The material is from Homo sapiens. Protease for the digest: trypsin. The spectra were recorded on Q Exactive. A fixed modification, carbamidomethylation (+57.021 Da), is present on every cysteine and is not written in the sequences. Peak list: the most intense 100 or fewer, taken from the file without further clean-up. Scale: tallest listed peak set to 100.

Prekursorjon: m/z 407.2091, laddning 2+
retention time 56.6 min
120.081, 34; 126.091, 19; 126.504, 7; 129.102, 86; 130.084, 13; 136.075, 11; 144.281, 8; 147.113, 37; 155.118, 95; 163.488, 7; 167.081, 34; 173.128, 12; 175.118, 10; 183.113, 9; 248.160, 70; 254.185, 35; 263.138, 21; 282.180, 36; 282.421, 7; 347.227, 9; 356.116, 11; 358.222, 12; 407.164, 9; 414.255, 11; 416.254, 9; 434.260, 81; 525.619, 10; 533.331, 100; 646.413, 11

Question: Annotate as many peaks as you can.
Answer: y1 +K = 147.113, y2 +T = 248.160, y3 +V = 347.227, y4 +S = 434.260, y5 +V = 533.331, y6 +L = 646.413, y1-18 = 129.102, y1-17 = 130.084, y4-18 = 416.254, b2-98 = 183.113, b3-98 = 282.180, parent-98(2+) = 358.222

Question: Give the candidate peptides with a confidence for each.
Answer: S[Phospho]LVSVTK (prob. 99%)

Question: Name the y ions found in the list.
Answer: y1, y2, y3, y4, y5 and y6.